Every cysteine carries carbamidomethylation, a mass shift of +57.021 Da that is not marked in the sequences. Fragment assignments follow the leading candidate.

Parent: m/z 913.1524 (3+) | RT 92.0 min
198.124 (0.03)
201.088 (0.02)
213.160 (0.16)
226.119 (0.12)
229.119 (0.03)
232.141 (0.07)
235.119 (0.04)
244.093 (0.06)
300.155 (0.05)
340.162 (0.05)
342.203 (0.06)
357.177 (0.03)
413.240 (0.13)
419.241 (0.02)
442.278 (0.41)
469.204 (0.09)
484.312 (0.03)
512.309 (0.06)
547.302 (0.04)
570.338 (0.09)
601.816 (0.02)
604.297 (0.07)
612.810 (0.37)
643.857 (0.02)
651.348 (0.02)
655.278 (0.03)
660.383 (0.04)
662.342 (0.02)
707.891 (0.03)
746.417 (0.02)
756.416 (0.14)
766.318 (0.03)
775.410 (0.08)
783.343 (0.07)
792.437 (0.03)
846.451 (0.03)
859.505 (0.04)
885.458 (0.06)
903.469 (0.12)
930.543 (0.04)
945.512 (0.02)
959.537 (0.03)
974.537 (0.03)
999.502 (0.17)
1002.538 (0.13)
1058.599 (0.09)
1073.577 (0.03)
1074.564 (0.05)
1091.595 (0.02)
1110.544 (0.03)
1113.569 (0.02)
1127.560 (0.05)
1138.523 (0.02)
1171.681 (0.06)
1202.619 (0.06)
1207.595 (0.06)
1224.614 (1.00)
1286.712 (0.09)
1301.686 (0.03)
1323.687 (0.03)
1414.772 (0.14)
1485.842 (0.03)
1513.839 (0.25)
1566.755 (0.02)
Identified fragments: y2 +GR 232.141, y4 +PL 442.278, y5 +Q 570.338, y6 +W 756.416, y7 +E 885.458, y8 +N 999.502, y9 +Q 1127.560, y10 +P 1224.614, y10^2 612.810, y11 +V 1323.687, y11^2 662.342, y13 +DQ 1566.755, y19^2 1113.569, b2 +LV 213.160, b3 +E 342.203, b4 +A 413.240, b5 +V 512.309, b7 +PH 746.417, b8 +L 859.505, b9 +A 930.543, b10 +Q 1058.599, b11 +I 1171.681, b12 +D 1286.712, b12^2 643.857, b13 +Q 1414.772, b13^2 707.891, b14 +V 1513.839, y9-NH3 1110.544, y10-NH3 1207.595, y10-NH3^2 604.297, a5 484.312, a14 1485.842, internal PQ-CO 198.124, internal EA 201.088, internal PQ 226.119, internal VE 229.119, internal PH 235.119, internal DQ 244.093, internal VEA 300.155, internal PQN 340.162, internal QID 357.177, internal PHLA 419.241, internal PQNE 469.204, internal PHLAQ 547.302, internal PHLAQI 660.383, internal PQNEWQ 783.343
Proposed peptide: LVEAVPHLAQIDQVPQNEWQPLGR (confidence 99%)
Chemical formula: C123H193N35O36
Theoretical neutral mass: 2736.4347 Da
Precursor error: +0.2 ppm
Share of listed intensity explained: 85%
Stretches of unproven order: L1-V2, P6-H7, P21-L22, G23-R24

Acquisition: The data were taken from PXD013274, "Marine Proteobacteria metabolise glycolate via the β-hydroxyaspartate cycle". Taxon: Paracoccus denitrificans PD1222. Experimental condition: strain: PD1222; material: cells; time: mid-exponential phase; extract: SDS lysate, tryptic peptides (SP3). Enzyme used for proteolysis: trypsin. The instrument used was Q Exactive.